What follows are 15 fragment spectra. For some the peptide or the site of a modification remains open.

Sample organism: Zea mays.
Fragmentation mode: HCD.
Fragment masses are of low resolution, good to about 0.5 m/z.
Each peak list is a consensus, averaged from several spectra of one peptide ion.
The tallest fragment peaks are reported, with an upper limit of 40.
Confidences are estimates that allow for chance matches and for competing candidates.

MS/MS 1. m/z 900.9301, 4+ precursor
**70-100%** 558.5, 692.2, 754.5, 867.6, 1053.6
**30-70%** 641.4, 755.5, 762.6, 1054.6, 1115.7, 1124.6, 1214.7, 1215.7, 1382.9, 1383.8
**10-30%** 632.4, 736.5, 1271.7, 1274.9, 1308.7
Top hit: IHDLIGIHTDVPAPDM(ox)GTNSQTM(ox)AWILDEYSK (prob. 90%)
Molecular formula: C157H242N40O53S2
Organism: Zea mays
Fragment matches: y6+ 754.5, b13++ 692.2, y7+ 867.6, b10++ 558.5, y8+ 1053.6, b11+ 1214.7, y5+ 641.4, y9+ 1124.6, y8+ isotope 1054.6, b11+ isotope 1215.7, y6+ isotope 755.5, b13+ 1382.9, b10+ 1115.7, b7+ 762.6, b13+ isotope 1383.8, b24++ 1274.9, y6-H2O+ 736.5, y10+ 1271.7, b6-NH3+ 632.4

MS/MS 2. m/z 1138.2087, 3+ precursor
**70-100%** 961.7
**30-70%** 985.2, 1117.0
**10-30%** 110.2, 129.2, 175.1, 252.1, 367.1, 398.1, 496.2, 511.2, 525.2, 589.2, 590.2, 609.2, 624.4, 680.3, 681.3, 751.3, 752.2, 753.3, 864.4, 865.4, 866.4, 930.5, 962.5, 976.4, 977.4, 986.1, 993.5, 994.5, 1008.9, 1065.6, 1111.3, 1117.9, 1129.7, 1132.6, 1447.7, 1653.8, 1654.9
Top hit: HNDELAALETWDN(deam)GKPYEQAAQIEVPM(ox)VAR (prob. 80%) or HNDELAALETWDNGKPYEQ(deam)AAQIEVPM(ox)VAR (prob. 10%)
Fragment matches (top candidate): y5+ 589.2, b7+ 751.3, b2+ 252.1, b5+ 609.2, b6+ 680.3, b4+ 496.2, b3+ 367.1, b8+ 864.4, y10+ 1129.7, b9+ 993.5, b7+ isotope 752.2, y8+ 930.5, b9-NH3+ 976.4, y5+ isotope 590.2, y1+ 175.1

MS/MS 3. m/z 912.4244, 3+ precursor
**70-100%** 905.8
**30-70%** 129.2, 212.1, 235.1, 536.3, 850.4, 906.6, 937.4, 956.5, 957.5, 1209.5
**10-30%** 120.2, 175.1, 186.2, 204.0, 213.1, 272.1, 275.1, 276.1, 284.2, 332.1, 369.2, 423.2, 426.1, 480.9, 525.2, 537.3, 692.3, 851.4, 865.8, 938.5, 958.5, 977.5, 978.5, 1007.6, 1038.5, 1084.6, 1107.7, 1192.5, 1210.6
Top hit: GTAVN(deam)VQC(cam)M(ox)VFGNMGNTSGTGVLFTR (prob. 35%) or GTAVNVQC(cam)M(ox)VFGN(deam)MGNTSGTGVLFTR (prob. 20%) or GTAVNVQ(deam)C(cam)M(ox)VFGNMGNTSGTGVLFTR (prob. 15%) or GTAVN(deam)VQC(cam)MVFGNM(ox)GNTSGTGVLFTR (prob. 10%) or anything else (prob. 20%)
Fragment matches (top candidate): y9+ 937.4, y8+ 850.4, y12+ 1209.5, y4+ 536.3, y3++ 212.1, y9+ isotope 938.5, y10+ 1038.5, y12+ isotope 1210.6, y6+ 692.3, y8+ isotope 851.4, immonium F 120.2, y1+ 175.1, y2+ 276.1, b5-H2O+ 426.1, b6-H2O+ 525.2, y12-NH3+ 1192.5, y4+ isotope 537.3, y3+ 423.2, b6++ 272.1

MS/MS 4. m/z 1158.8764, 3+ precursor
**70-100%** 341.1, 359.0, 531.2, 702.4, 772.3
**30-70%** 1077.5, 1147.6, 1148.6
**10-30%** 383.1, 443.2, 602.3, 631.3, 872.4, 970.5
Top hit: (ac)-GSTAGDVAAVVDEEAC(cam)M(ox)YAMQLASSSILPMTLK (prob. 30%) or (ac)-GSTAGDVAAVVDEEAC(cam)MYAM(ox)QLASSSILPMTLK (prob. 30%) or anything else (prob. 40%)
Fragment matches (top candidate): b9+ 772.3, b4-H2O+ 341.1, b6+ 531.2, y6+ 702.4, b4+ 359.0, y11+ 1147.6, y11+ isotope 1148.6, y12++ 631.3, a7+ 602.3, b11+ 970.5

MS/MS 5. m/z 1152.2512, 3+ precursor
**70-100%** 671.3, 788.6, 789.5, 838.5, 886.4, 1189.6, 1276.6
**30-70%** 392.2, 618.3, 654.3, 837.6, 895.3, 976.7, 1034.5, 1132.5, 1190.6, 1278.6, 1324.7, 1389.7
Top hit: HYADLASKPFFQ(deam)GLVDYIISGPVVAM(ox)VWEGK (prob. 50%) or HYADLASKPFFQ(deam)GLVDYIISGPVVAMVW(ox)EGK (prob. 5%) or anything else (prob. 45%)
Fragment matches (top candidate): b8+ 886.4, b6+ 671.3, b15++ 838.5, y9+ 1034.5, y5+ 618.3

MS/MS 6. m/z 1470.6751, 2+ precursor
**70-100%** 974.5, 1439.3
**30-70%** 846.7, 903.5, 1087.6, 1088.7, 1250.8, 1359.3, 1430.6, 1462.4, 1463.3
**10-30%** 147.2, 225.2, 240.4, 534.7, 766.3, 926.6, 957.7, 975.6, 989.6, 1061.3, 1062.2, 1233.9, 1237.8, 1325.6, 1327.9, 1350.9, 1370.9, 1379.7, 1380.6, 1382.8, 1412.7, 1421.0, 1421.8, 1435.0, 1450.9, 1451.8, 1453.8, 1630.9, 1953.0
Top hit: HSPM(ox)YDELASNSNVEYIAGGATQNSIR (prob. 90%)
Molecular formula: C123H190N36O46S
Fragment matches: y10+ 974.5, y8+ 846.7, y12+ 1250.8, y11+ 1087.6, y9+ 903.5, y10+ isotope 975.6, b2+ 225.2, y13+ 1379.7, b8+ 989.6

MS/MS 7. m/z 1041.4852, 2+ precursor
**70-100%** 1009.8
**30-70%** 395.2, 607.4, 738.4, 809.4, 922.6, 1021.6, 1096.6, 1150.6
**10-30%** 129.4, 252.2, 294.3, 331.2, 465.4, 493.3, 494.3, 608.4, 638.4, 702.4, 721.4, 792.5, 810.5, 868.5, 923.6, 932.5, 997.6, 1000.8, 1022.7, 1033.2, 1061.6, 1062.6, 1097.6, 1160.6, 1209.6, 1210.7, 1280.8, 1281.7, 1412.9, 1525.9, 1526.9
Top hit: IQNHNMALVETEGSYTM(ox)K (prob. 99%)
Molecular formula: C87H140N24O31S2
Fragment matches: b7+ 809.4, b8+ 922.6, b5+ 607.4, b9+ 1021.6, b6+ 738.4, y3+ 395.2, b10+ 1150.6, a4+ 465.4, y9+ 1061.6, b8+ isotope 923.6, y8+ 932.5, b4+ 493.3, y10+ 1160.6, b7+ isotope 810.5, y6+ 702.4, y2+ 294.3, b9+ isotope 1022.7, b7-NH3+ 792.5, y9+ isotope 1062.6, b6-NH3+ 721.4

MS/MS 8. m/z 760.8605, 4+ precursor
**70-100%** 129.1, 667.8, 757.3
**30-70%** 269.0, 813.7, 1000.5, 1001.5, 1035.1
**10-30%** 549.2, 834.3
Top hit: GNNSPNTDN(deam)GHTDNTASVKDDKDIILQR (prob. 35%) or GN(deam)NSPNTDNGHTDNTASVKDDKDIILQR (prob. 5%) or GNNSPN(deam)TDNGHTDNTASVKDDKDIILQR (prob. 5%) or GNN(deam)SPNTDNGHTDNTASVKDDKDIILQR (prob. 5%) or anything else (prob. 50%)
Fragment matches (top candidate): y6+ 757.3, b3-NH3+ 269.0, y18++ 1035.1, y8+ 1000.5, y9-H2O++ 549.2

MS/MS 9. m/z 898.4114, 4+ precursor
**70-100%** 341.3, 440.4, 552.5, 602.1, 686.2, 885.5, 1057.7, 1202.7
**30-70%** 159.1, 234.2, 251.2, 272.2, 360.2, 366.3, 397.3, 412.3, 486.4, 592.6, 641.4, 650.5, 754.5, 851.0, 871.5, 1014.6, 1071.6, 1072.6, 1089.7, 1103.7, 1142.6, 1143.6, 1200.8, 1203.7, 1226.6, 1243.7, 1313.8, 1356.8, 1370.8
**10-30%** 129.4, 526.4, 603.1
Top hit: IHDLIGTHTDVPAPDM(ox)GTNAQTM(ox)AWMLDEYSK (prob. 85%) or anything else (prob. 15%)
Molecular formula: C154H236N40O53S3
Fragment matches: b13++ 686.2, b11+ 1202.7, y7+ 885.5, b10++ 552.5, b11++ 602.1, y8+ 1071.6, y6+ 754.5, b2+ 251.2, y9+ 1142.6, y5+ 641.4, y2+ 234.2, immonium W 159.1, b11+ isotope 1203.7, b13+ 1370.8, b10+ 1103.7, y9+ isotope 1143.6, y3+ 397.3, b5+ 592.6, b3+ 366.3, b12++ 650.5, y8+ isotope 1072.6, y4+ 526.4

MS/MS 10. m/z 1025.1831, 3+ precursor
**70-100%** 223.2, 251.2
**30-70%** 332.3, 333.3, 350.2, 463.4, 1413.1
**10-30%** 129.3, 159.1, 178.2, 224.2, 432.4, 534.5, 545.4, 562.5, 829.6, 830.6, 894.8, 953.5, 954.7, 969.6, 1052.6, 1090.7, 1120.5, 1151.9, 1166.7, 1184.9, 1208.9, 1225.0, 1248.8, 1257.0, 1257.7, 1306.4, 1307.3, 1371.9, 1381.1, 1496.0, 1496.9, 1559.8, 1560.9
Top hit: HIVLVGSMGGTNPNHPLNSM(ox)GN(deam)GNILVWK (prob. 80%) or HIVLVGSMGGTNPNHPLN(deam)SM(ox)GNGNILVWK (prob. 10%) or HIVLVGSMGGTNPNHPLNSM(ox)GNGN(deam)ILVWK (prob. 5%)
Fragment matches (top candidate): a2+ 223.2, b2+ 251.2, y2+ 333.3, b3-H2O+ 332.3, b3+ 350.2, b4+ 463.4, y7+ 829.6, b5+ 562.5, y24++ 1257.0, y3+ 432.4, y4+ 545.4, y25++ 1306.4, y17++ or b19-H2O++ 954.7, b11+ 1052.6, b24++ 1208.9, y7+ isotope 830.6, y20++ 1090.7, immonium W 159.1, b12+ 1166.7, y14+ isotope 1560.9, y14+ 1559.8, b23++ 1151.9, a5+ 534.5, y22++ 1184.9

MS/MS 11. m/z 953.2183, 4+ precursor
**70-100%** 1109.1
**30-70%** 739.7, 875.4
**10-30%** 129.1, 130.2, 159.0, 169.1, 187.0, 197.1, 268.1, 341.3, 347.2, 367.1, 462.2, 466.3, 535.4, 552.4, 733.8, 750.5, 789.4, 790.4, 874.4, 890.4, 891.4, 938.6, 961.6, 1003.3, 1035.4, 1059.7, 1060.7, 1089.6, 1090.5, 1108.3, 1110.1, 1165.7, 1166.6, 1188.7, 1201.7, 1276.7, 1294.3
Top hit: GKPVAVVVLDGWGEAN(deam)PDQ(deam)YNC(cam)IHVAQTPVMDSLK (prob. 45%) or GKPVAVVVLDGWGEAN(deam)PDQYN(deam)C(cam)IHVAQTPVMDSLK (prob. 30%) or GKPVAVVVLDGWGEANPDQ(deam)YN(deam)C(cam)IHVAQTPVMDSLK (prob. 10%) or anything else (prob. 15%)
Fragment matches (top candidate): y19++ 1109.1, y19+++ or b15++ 739.7, immonium W 159.0, y7+ 789.4, y1-H2O+ 129.1, y20++ 1166.6, b2-NH3+ 169.1, y10+ 1089.6, y17++ 1003.3, y16++ 938.6, y10+ isotope 1090.5, y8+ 890.4, b8+ 750.5, y7+ isotope 790.4, y4+ 462.2, y3+ 347.2, b6-NH3+ 535.4, y11+ 1188.7, b6+ 552.4, b10-NH3+ 961.6

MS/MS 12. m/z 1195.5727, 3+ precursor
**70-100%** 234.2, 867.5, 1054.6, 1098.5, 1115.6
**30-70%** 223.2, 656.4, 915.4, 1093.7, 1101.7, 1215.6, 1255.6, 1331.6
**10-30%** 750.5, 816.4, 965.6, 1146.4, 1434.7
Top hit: IHDLIGIHTDVPAPDM(ox)GTNSQTMAWILDEYSK (prob. 40%) or IHDLIGIHTDVPAPDMGTNSQTM(ox)AWILDEYSK (prob. 20%) or anything else (prob. 40%)
Fragment matches (top candidate): b10+ 1115.6, y2+ 234.2, y7+ 867.5, y19++ 1101.7, y10+ 1255.6, b12++ 656.4, a2+ 223.2

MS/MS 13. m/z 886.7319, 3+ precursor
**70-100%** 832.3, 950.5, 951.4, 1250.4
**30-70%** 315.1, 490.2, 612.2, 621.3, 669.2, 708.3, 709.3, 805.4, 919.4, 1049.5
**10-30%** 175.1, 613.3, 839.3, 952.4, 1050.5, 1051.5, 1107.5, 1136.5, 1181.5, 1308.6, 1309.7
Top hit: HQQAFGYSSEDVQ(deam)MVIESMASQGK (prob. 85%) or anything else (prob. 15%)
Molecular formula: C112H172N30O41S2
Organism: Zea mays
Fragment matches: y9+ 950.5, b7+ 832.3, b11+ 1250.4, y9+ isotope 951.4, y7+ 708.3, b5+ 612.2, y10+ 1049.5, y5+ 490.2, y6+ 621.3, b14++ 805.4, b8+ 919.4, y3-NH3+ 315.1, b6+ 669.2, y7+ isotope 709.3, y10+ isotope 1050.5, b5+ isotope 613.3, a10+ 1107.5

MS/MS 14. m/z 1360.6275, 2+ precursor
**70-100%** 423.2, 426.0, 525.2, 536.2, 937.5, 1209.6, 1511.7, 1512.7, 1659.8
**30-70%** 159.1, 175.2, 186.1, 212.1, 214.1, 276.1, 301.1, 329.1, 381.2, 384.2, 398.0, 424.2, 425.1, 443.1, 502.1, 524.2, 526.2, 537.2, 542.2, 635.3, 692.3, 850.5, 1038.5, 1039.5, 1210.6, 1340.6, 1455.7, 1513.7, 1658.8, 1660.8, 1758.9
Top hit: GTAVNVQ(deam)C(cam)MVFGN(deam)MGNTSGTGVLFTR (prob. 80%) or GTAVNVQ(deam)C(cam)MVFGNMGN(deam)TSGTGVLFTR (prob. 15%)
Fragment matches (top candidate): y16+ 1659.8, y12+ 1209.6, y3+ 423.2, y9+ 937.5, y4+ 536.2, y15+ 1512.7, b6-NH3+ 525.2, b14+ 1511.7, b3-H2O+ 212.1, y12+ isotope 1210.6, y17+ 1758.9, y2+ 276.1, b6+ 542.2, y6+ 692.3, y13+ 1340.6, y1+ 175.2, y10+ 1038.5, b4+ 329.1, b5+ 443.1, a4+ 301.1, y5+ 635.3, y15+ isotope 1513.7, y3+ isotope 424.2, b6-H2O+ 524.2, y8+ 850.5, y16+ isotope 1660.8, y14+ 1455.7, b2+ 159.1

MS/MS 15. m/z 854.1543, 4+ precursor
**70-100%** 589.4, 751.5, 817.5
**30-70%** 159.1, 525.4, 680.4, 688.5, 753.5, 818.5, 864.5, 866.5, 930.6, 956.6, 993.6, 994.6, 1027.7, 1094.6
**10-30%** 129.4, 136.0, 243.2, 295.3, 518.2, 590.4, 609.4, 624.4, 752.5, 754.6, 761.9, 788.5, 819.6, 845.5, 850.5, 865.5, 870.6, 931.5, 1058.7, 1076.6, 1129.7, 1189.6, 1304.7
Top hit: HNDELAALETWDN(deam)GKPYEQ(deam)AAQIEVPM(ox)VAR (prob. 85%) or anything else (prob. 15%)
Molecular formula: C148H225N39O52S
Fragment matches: y5+ 589.4, y7+ 817.5, b7+ 751.5, b8+ 864.5, b9+ 993.6, immonium W 159.1, b23+++ 866.5, y6+ 688.5, y8+ 930.6, y7+ isotope 818.5, b6+ 680.4, b10+ 1094.6, b9+ isotope 994.6, y5+ isotope 590.4, y9+ 1058.7, b5+ 609.4, b7+ isotope 752.5, b10-H2O+ 1076.6, b8+ isotope 865.5, y5++ 295.3, y8+ isotope 931.5, y10+ 1129.7